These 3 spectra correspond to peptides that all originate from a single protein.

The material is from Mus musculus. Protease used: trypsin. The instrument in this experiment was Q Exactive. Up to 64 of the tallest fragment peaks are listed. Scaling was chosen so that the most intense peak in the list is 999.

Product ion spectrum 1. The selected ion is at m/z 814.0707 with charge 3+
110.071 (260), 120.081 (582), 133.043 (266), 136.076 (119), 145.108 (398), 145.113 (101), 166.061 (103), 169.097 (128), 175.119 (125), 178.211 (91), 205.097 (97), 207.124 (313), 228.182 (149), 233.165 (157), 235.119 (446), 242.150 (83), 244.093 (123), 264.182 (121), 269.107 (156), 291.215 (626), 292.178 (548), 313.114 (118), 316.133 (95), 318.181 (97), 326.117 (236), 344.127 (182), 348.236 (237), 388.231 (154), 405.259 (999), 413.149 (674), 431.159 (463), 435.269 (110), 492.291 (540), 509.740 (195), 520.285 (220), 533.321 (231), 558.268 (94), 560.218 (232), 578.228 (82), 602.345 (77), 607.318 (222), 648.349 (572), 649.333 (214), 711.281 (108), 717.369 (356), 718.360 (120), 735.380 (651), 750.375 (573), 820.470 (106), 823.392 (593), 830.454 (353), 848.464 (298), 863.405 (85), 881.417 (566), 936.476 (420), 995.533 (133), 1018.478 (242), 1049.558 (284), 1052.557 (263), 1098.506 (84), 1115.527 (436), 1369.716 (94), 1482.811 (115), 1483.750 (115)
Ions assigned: 291.215 y1, 520.285 y3, 649.333 y4, 750.375 y5, 881.417 y6, 1018.478 y7, 509.740 y7++, 1115.527 y8, 558.268 y8++, 292.178 b1, 405.259 b2, 533.321 b3, 648.349 b4, 735.380 b5, 848.464 b6, 995.533 b7, 1052.557 b8, 388.231 y2-NH3, 863.405 y6-H2O, 1098.506 y8-NH3, 717.369 b5-H2O, 718.360 b5-NH3, 830.454 b6-H2O, 264.182 a1, 820.470 a6, 205.097 internal-FG, 207.124 internal-PH-CO, 235.119 internal-PH, 242.150 internal-IQ, 244.093 internal-QD, 269.107 internal-HM, 318.181 internal-IFG, 711.281 internal-PHMTED, 110.071 immonium H, 120.081 immonium F, 133.043 immonium C(cam), 145.108 whole tag
Rank 1: [+144.1021]-FIQDSIFGLC[+57.0215]PHMTEDNK[+144.1021]
Assignment confidence: very high

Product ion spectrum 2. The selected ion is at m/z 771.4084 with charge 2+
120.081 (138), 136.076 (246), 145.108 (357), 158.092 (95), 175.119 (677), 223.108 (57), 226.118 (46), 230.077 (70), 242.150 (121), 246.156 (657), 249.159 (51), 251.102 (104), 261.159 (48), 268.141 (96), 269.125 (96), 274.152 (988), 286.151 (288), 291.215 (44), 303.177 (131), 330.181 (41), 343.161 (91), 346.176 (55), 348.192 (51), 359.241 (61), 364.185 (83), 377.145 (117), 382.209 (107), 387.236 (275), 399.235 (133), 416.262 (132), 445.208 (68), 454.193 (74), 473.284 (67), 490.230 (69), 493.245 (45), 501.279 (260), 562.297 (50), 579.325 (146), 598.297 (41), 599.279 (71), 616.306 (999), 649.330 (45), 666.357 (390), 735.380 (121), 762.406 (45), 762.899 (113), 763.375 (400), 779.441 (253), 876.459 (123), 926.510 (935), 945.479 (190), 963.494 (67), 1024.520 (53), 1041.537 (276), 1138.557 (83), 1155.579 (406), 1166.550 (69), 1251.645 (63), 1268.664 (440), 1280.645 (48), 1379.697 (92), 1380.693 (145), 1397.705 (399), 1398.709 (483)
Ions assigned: 175.119 y1, 303.177 y2, 416.262 y3, 579.325 y4, 666.357 y5, 779.441 y6, 926.510 y7, 1041.537 y8, 1155.579 y9, 1268.664 y10, 274.152 b1, 387.236 b2, 501.279 b3, 616.306 b4, 763.375 b5, 876.459 b6, 963.494 b7, 158.092 y1-NH3, 286.151 y2-NH3, 399.235 y3-NH3, 562.297 y4-NH3, 649.330 y5-NH3, 1138.557 y9-NH3, 1251.645 y10-NH3, 598.297 b4-H2O, 599.279 b4-NH3, 945.479 b7-H2O, 246.156 a1, 359.241 a2, 473.284 a3, 735.380 a5, 762.406 p-H2O++, 762.899 p-NH3++, 223.108 internal-SY-CO, 230.077 internal-ND, 242.150 internal-LQ, 251.102 internal-SY, 261.159 internal-FI, 330.181 internal-FIS-H2O, 343.161 internal-LND, 346.176 internal-ISY-H2O, 348.192 internal-FIS, 364.185 internal-ISY, 377.145 internal-NDF, 490.230 internal-LNDF, 120.081 immonium F, 136.076 immonium Y, 145.108 whole tag
Rank 1: [+144.1021]-ELNDFISYLQR
Assignment confidence: very high

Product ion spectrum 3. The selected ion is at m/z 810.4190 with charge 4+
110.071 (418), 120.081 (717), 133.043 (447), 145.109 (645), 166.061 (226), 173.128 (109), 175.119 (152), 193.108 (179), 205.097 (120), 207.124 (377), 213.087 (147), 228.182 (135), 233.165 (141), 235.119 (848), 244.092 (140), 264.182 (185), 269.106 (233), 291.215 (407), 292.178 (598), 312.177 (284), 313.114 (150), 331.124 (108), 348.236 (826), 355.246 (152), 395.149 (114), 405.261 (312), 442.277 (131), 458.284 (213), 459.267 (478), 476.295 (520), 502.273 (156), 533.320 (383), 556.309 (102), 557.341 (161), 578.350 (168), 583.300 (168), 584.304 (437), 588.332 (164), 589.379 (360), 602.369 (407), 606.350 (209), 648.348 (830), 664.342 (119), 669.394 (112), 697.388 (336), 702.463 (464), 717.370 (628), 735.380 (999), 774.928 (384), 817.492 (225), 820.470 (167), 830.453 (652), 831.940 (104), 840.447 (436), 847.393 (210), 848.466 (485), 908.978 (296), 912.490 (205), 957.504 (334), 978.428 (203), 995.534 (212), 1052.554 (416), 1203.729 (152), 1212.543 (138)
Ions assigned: 291.215 y1, 348.236 y2, 476.295 y3, 589.379 y4, 702.463 y5, 817.492 y6, 1203.729 y8, 602.369 y8++, 774.928 y11++, 840.447 y12++, 908.978 y13++, 957.504 y14++, 292.178 b1, 405.261 b2, 533.320 b3, 648.348 b4, 735.380 b5, 848.466 b6, 995.534 b7, 1052.554 b8, 458.284 y3-H2O, 459.267 y3-NH3, 831.940 y12-NH3++, 717.370 b5-H2O, 830.453 b6-H2O, 264.182 a1, 820.470 a6, 205.097 internal-FG, 207.124 internal-PH-CO, 235.119 internal-PH, 244.092 internal-QD, 269.106 internal-HM, 313.114 internal-QDS-H2O, 331.124 internal-QDS, 395.149 internal-C[+57.0215]PH, 502.273 internal-DNK[+144.1021], 110.071 immonium H, 120.081 immonium F, 133.043 immonium C(cam), 145.109 whole tag
Rank 1: [+144.1021]-FIQDSIFGLC[+57.0215]PHMTEDNK[+144.1021]DLIQGK[+144.1021]
Assignment confidence: very high

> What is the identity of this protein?
Protein disulfide-isomerase A3 (Pdia3, P27773).

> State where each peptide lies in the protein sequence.
FIQDSIFGLCPHMTEDNK (235-252), FIQDSIFGLCPHMTEDNKDLIQGK (235-258), ELNDFISYLQR (472-482).

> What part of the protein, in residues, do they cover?
Sequence coverage is 7% (35 of 505 residues).